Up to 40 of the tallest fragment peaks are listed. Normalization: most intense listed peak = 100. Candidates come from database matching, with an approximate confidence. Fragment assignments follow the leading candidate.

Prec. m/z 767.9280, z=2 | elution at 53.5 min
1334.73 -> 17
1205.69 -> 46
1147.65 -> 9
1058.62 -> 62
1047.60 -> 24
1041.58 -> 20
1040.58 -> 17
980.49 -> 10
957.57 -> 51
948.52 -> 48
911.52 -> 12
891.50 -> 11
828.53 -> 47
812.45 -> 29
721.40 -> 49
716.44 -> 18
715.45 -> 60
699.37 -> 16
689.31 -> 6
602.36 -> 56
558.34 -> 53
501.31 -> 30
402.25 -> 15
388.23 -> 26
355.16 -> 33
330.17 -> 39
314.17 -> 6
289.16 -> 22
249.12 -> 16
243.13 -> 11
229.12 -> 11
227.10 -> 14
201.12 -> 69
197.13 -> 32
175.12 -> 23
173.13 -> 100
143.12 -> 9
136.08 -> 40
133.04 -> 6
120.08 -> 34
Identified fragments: 175.12 (y1 +R); 289.16 (y2 +N); 388.23 (y3 +V); 501.31 (y4 +L); 602.36 (y5 +T); 715.45 (y6 +L); 828.53 (y7 +L); 957.57 (y8 +E); 1058.62 (y9 +T); 1205.69 (y10 +F); 1334.73 (y11 +E); 201.12 (b2 +SL); 330.17 (b3 +E); 1041.58 (y9-NH3); 689.31 (b6-H2O); 173.13 (a2); 243.13 (int(LE)); 249.12 (int(FT)); 120.08 (Imm-F)
Best hit: SLEFTELLTLVNR
Probability correct: 0.99
Molecular formula: C69H115N17O22
Monoisotopic mass: 1533.8403 Da
Cleavages seen: 11 of 12
From protein: Caspase-6 (CASP6, P55212)
Residues: 242-254
Neutral mass: 1533.841 Da

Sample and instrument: Species of origin: Homo sapiens. Sample details: run type: fraction series; strain: Hep3B; material: cells; health: hepatocellular carcinoma; method: Q Exactive, data-dependent LC-MS/MS; fraction: fraction 16. How were the ions fragmented? By HCD.